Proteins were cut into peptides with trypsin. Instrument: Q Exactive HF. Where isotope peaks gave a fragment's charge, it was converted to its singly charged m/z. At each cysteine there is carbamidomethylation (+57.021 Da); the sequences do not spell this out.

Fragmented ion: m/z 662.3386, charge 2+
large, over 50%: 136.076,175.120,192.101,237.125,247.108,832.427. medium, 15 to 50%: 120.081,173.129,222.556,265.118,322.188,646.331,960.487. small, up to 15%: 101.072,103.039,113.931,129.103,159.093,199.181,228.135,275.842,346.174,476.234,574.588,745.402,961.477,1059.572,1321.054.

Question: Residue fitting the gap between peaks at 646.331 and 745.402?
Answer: With a residue mass of 99.068, valine (V) matches the gap of 99.071.

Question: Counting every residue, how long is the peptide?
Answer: Its length is 11 residues.

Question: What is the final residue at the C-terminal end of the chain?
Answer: R (arginine).

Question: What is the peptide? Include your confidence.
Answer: YTVQSVGIWDR, 0.99

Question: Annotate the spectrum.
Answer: 101.07: imm. Q, 136.08: imm. Y, 159.09: imm. W, 175.12: y1, 228.14: int(VQ), 237.13: a2, 247.11: b2-18, 265.12: b2, 346.17: b3-18, 476.23: y3, 646.33: y5, 745.40: y6, 832.43: y7, 960.49: y8, 1059.57: y9